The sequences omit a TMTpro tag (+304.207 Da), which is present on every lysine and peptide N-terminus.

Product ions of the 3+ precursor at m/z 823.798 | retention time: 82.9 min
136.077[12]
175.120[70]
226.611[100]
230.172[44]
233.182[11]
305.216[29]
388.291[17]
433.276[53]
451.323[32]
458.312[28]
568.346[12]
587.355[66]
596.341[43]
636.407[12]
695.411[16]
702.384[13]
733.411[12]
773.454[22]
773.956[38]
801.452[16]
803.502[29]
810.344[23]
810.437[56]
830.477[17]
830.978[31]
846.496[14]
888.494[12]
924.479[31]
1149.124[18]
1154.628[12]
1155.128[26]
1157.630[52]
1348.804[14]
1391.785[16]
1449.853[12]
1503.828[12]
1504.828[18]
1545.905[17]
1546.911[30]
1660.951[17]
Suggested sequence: QYVDNPTGGKVDEALVR
Assignment confidence: 0.99
Mods: only the fixed ones
Molecular formula: C96[13C]14H179N25[15N]4O34
Calculated mass: 2468.3520 Da
Share of listed intensity explained: 54%
Bonds covered: 10 of 16
From protein: Mediator of RNA polymerase II transcription subunit 13-like (Med13l, Q6JPI3)
Precursor neutral mass: 2468.372 Da
Order not shown by the fragments: P6-K10, A14-V16
Annotation: 175.120 is y1+ +R, 458.312 is y4+ +ALV, 587.355 is y5+ +E, 702.384 is y6+ +D, 801.452 is y7+ +V, 1545.905 is y12+, 773.454 is y12++, 830.477 is y13++ +N, 433.276 is b1+ +Q, 596.341 is b2+ +Y, 695.411 is b3+ +V, 810.437 is b4+ +D, 924.479 is b5+ +N, 568.346 is a2+, 136.077 is imm Y, 305.216 is tag ion, 773.956 is y12++ M+1, 830.978 is y13++ M+1, 1546.911 is y12+ M+1

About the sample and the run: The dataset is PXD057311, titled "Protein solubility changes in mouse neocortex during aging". Origin (species): Mus musculus. Recorded for this sample: run type: fraction series; material: neocortex; fraction: basic pH fraction 64. Protease: trypsin. How were the spectra acquired? On Orbitrap Exploris 480, using HCD.